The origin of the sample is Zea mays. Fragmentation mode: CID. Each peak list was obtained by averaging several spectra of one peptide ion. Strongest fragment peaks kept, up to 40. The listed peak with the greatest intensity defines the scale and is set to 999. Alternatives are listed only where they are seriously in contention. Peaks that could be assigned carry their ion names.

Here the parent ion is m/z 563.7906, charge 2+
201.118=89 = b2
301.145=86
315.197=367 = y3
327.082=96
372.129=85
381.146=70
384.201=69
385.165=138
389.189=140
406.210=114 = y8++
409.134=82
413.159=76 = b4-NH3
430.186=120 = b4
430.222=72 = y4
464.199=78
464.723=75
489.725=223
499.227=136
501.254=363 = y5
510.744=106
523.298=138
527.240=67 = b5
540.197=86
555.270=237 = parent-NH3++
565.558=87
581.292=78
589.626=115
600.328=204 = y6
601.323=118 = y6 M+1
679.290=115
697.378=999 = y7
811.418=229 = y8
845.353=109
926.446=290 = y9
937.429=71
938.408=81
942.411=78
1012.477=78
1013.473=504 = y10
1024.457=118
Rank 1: LSDNPVADPAK (confident, 99%)
Modifications: none
Molecular formula: C48H79N13O18
Theoretical neutral mass: 1125.5666 Da
Cleavages seen: 8 of 10
Order taken from the database: P9-K11